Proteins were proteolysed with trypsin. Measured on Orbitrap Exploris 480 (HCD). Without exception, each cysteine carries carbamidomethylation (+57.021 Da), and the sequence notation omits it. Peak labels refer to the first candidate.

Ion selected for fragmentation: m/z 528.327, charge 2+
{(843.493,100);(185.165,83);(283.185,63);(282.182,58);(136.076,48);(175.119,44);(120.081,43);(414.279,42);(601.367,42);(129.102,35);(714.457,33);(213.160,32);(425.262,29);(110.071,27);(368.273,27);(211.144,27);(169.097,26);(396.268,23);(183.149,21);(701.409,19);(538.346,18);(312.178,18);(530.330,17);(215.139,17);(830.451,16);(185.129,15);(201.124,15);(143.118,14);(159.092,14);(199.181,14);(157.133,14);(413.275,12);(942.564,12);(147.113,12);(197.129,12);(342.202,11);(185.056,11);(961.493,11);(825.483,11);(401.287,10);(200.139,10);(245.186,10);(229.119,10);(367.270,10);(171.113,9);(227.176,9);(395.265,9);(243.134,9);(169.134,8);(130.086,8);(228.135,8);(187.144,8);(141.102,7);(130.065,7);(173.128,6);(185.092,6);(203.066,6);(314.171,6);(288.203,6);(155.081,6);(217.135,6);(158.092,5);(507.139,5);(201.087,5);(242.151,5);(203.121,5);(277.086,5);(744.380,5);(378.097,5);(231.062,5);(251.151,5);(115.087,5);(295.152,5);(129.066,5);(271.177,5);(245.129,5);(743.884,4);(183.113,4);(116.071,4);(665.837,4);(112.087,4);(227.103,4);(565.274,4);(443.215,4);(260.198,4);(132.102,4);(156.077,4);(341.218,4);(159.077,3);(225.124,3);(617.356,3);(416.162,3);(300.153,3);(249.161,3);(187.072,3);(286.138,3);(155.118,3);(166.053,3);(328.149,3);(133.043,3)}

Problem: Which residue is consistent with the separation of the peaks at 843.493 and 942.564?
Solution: Gap 99.071: valine (V), residue mass 99.068.

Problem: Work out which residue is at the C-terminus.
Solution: Arginine (R)

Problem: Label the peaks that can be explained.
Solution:
R-NH3 immonium	112.087
y_1-NH3	158.092
y_1	175.119
a_2	185.165
b_2	213.160
y_2-NH3	271.177
y_2	288.203
internal EIA	314.171
b_3	342.202
y_3	401.287
internal EIAE	443.215
y_4	530.330
y_5	601.367
y_6	714.457
y_7-H2O	825.483
y_7	843.493
y_8	942.564

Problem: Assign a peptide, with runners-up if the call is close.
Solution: LVEIAEILR
Confidence: high
Runners-up: none close

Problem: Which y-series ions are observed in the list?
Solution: y1, y2, y3, y4, y5, y6, y7 and y8.

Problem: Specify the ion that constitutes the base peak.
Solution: The peak at m/z 843.493 belongs to y_7, i.e. the last 7 residues (EIAEILR), charge 1+.

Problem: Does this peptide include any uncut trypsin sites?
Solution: None present.

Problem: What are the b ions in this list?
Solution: b2 and b3.